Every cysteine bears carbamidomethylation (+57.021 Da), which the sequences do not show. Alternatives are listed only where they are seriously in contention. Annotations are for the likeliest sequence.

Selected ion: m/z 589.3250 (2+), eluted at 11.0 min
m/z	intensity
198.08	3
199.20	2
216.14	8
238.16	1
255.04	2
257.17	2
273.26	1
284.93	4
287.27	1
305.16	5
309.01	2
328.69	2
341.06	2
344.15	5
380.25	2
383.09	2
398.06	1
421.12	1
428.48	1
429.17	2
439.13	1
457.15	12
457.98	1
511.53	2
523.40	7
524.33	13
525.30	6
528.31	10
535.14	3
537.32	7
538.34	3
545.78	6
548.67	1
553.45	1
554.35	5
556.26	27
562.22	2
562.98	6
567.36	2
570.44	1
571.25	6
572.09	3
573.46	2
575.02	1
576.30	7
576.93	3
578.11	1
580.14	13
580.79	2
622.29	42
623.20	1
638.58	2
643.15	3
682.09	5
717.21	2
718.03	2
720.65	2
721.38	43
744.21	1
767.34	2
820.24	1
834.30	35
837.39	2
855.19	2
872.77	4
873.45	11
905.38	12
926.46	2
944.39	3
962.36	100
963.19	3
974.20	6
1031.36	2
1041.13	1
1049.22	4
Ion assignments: 305.16 y3, 535.14 y5, 622.29 y6, 721.38 y7, 834.30 y8, 905.38 y9, 962.36 y10, 545.78 y11++, 216.14 b2, 344.15 b4, 457.15 b5, 556.26 b6, 643.15 b7, 873.45 b9, 1031.36 b11, 944.39 y10-H2O, 198.08 b2-H2O, 528.31 a6, 580.14 parent-H2O++, 457.98 b5 iso1, 623.20 y6 iso1, 963.19 y10 iso1
Assignment: SKGALVSTETGK (very strong)
Elemental formula: C49H88N14O19; Monoisotopic mass: 1176.6350 Da; Precursor error: +0.4 ppm; Explained intensity: 71%; Backbone bonds with an ion: 9 of 11; Residues whose order the peaks leave open: T8-E9, T10-G11

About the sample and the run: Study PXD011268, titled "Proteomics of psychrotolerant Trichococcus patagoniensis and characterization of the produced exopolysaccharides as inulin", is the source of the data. This one is from Trichococcus patagoniensis. Conditions of this sample: strain: DSM 18806T; material: cells; treatment: growth at 30 °C; extract: French press lysate, in-gel tryptic digest; fraction: gel slice a. Digestion was done with trypsin. Data were collected with CID fragmentation on LTQ Orbitrap. Fragment tolerance: 0.5 m/z.